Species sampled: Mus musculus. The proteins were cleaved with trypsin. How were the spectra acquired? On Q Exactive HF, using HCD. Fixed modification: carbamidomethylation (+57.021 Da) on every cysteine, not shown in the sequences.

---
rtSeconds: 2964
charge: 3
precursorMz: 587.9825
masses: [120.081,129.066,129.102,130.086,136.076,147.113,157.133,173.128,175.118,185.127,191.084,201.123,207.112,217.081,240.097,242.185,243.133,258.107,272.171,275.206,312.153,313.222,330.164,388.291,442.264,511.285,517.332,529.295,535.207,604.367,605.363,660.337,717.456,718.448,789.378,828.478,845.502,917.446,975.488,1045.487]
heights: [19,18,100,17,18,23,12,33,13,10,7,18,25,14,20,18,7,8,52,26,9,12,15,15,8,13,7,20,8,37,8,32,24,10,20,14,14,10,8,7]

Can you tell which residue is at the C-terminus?
Lysine, i.e. K.

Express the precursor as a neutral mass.
1760.926 Da, from (m/z − 1.00728) × 3.

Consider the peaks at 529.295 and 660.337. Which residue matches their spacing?
Delta = 131.042; match: methionine (M) (residue mass 131.040).

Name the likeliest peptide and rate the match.
KAIESMEQQLSELKK, 0.99

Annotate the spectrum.
y1-H2O+ 129.102, y1-NH3+ 130.086, y1+ 147.113, y2+ 275.206, int. IES-H2O 312.153, b3+ 313.222, int. IES 330.164, y3+ 388.291, b4+ 442.264, b5-H2O+ 511.285, y4+ 517.332, b5+ 529.295, y5+ 604.367, b6+ 660.337, y6+ 717.456, b7+ 789.378, y7-NH3+ 828.478, y7+ 845.502, b8+ 917.446, b9+ 1045.487

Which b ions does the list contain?
b3, b4, b5, b6, b7, b8 and b9.

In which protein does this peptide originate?
Nucleoprotein TPR (Tpr, F6ZDS4), residues 1098 to 1112.

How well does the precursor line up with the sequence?
The computed m/z is 587.9854; the error is therefore -4.9 ppm.